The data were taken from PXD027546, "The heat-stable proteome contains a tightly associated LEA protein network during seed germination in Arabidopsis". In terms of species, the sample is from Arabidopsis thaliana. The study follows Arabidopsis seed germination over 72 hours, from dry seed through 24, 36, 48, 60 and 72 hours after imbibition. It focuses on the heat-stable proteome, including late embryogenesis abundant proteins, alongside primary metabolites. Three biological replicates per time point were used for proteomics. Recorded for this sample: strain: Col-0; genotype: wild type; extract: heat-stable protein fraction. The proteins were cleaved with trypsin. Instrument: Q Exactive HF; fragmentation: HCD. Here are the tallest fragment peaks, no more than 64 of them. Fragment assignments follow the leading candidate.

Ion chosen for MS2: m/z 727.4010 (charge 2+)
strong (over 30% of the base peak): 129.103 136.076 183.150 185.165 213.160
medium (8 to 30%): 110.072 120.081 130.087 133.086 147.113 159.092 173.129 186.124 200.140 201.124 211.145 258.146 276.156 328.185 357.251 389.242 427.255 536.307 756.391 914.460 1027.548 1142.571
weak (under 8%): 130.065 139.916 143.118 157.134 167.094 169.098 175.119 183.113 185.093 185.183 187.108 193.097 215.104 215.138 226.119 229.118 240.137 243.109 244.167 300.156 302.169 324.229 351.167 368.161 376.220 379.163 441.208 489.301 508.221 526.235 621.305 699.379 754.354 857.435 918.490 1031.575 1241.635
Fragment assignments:
mz,ion
147.11,y1+
276.16,y2+
389.24,y3+
536.31,y4+
699.38,y5+
756.39,y6+
857.44,y7+
914.46,y8+
1027.55,y9+
1142.57,y10+
1241.64,y11+
213.16,b2+
427.26,b4+
918.49,b9+
129.10,y1-H2O+
130.09,y1-NH3+
258.15,y2-H2O+
185.17,a2+
187.11,VD-CO internal
201.12,DI-CO internal
215.10,VD internal
229.12,DI internal
328.19,LVD internal
368.16,GYF internal
379.16,GTGY internal
120.08,Imm-F
136.08,Imm-Y
Leading candidate: VLVDIGTGYFIEK
P(correct): 99%
Other contenders: nothing close
Modifications: none
Molecular formula: C69H108N14O20
Calculated mass: 1452.7864 Da
Matched intensity: 66%
Protein: Prefoldin subunit 5 (PFD5, P57742)
Precursor neutral mass: 1452.787 Da